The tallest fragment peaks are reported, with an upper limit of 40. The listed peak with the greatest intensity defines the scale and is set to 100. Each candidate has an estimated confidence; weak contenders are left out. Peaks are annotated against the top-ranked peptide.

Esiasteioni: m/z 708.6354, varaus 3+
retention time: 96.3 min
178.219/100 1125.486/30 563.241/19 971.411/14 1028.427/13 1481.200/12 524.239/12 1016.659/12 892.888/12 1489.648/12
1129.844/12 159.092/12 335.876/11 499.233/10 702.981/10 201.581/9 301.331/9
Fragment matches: 1125.486 = y10, 563.241 = y10 2+, 971.411 = y8, 1028.427 = y9, 159.092 = imm W
Possible peptides:
  YGWFWVC[+57.0215]PGGGDIC[+57.0215]MYR (0.60)
  something else (0.40)
Measured neutral mass: 2122.884 Da

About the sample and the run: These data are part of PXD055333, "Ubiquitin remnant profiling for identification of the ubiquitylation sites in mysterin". The sample analysed here came from Homo sapiens. Experimental condition: strain: HEK293T; material: cells; genotype: mysterin RING finger mutant (H4014N) overexpression; extract: K-ε-GG ubiquitin remnant peptide enrichment. Proteins were cut into peptides with trypsin. Fragmentation by HCD; spectra measured on Orbitrap Fusion Lumos.